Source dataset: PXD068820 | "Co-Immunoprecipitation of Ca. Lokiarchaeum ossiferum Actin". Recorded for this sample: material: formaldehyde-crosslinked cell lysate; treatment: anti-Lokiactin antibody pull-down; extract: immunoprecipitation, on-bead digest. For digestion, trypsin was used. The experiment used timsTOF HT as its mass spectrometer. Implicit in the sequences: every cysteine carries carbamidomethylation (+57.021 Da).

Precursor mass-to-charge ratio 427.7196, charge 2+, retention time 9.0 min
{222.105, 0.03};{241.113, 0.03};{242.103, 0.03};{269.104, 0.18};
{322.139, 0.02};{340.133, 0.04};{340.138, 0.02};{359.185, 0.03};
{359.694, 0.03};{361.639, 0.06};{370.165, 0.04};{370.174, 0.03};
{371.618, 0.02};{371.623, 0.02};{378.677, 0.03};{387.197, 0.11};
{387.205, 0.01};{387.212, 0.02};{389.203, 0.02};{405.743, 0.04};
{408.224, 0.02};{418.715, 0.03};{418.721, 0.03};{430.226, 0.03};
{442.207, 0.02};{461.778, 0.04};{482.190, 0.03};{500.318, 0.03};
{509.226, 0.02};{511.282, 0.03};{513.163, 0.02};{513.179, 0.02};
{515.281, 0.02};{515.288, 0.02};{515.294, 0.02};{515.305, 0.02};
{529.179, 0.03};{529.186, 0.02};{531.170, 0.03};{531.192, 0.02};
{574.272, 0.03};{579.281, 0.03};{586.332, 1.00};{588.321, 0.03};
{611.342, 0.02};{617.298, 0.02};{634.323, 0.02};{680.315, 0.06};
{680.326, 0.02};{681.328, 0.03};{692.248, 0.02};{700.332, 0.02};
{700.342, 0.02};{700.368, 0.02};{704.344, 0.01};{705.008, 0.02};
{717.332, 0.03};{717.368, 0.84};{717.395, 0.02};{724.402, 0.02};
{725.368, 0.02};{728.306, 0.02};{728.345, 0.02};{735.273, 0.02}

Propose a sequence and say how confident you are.
HMAKPDR
Match confidence: very strong

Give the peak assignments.
387.197 (y3), 515.294 (y4), 586.332 (y5), 717.368 (y6), 359.185 (y6++), 269.104 (b2), 340.138 (b3), 680.315 (b6), 370.174 (y3-NH3), 700.342 (y6-NH3), 322.139 (b3-H2O), 241.113 (a2), 418.715 (precursor-H2O++)

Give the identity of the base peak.
The ion at m/z 586.332 is y5, corresponding to the last 5 residues (AKPDR), charge 1+.

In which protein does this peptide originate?
Ribonuclease PH (NEF87_002550, A0ABY6HS78), residues 71 to 77.

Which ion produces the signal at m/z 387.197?
The ion observed at m/z 387.197 is y3. It represents the last 3 residues (PDR), charge 1+.

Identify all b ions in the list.
b2, b3 and b6.